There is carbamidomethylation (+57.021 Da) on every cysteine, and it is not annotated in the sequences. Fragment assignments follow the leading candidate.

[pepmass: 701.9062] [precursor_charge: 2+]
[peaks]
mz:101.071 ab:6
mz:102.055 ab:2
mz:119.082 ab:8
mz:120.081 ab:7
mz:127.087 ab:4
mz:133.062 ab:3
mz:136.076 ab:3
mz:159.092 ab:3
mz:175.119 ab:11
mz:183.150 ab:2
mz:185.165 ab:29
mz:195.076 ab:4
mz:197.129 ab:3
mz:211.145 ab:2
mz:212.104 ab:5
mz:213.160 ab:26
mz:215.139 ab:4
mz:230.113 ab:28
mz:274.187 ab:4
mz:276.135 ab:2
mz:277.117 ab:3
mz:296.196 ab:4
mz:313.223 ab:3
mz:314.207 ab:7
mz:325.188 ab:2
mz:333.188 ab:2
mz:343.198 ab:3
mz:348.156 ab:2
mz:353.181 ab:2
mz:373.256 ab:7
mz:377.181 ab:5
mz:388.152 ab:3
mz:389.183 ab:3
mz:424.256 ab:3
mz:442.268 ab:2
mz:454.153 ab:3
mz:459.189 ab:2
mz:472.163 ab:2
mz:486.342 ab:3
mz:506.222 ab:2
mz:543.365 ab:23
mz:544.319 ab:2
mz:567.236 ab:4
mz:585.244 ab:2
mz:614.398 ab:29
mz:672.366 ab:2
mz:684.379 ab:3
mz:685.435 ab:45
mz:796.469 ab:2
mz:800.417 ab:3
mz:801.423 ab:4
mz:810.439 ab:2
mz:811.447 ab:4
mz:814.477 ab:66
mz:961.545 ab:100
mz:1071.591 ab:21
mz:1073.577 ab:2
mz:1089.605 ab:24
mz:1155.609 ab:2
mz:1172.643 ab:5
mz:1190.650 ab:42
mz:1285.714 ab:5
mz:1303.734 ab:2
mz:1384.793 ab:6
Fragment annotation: 101.07 immonium Q, 102.06 immonium E, 120.08 immonium F, 175.12 y1, 185.17 a2, 197.13 internal LT-H2O, 212.10 internal TQ-H2O, 213.16 b2, 215.14 internal LT, 230.11 internal TQ, 274.19 y2, 276.14 internal QF, 277.12 internal FE, 296.20 b3-H2O, 314.21 b3, 325.19 internal LTQ-H2O, 343.20 internal LTQ, 348.16 internal FEA, 373.26 y3, 377.18 internal TQF, 424.26 b4-H2O, 442.27 b4, 486.34 y4, 506.22 internal TQFE, 543.37 y5, 614.40 y6, 685.44 y7, 796.47 y8-H2O, 814.48 y8, 961.55 y9, 1071.59 y10-H2O, 1089.61 y10, 1172.64 y11-H2O, 1190.65 y11, 1303.73 y12
Suggested sequence: VLTQFEAAGLVVR - 0.99
Modified residues: none
Molecular formula: C64H107N17O18
Mass error: -0.1 ppm
Bond coverage: 12 of 12
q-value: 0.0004
Organism: Pseudomonas aeruginosa
Precursor neutral mass: 1401.798 Da

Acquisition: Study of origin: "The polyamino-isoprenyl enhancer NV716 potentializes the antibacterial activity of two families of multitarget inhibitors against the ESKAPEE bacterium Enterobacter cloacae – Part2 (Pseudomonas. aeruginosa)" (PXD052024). The biological source of the sample is Pseudomonas aeruginosa BWHPSA046. Sample details: strain: PAO1; material: total cell lysate; extract: streptavidin enrichment of desthiobiotin-clicked proteins. The peptides come from proteins digested with trypsin. Instrument: Q Exactive Plus. Where isotope peaks gave a fragment's charge, it was converted to its singly charged m/z.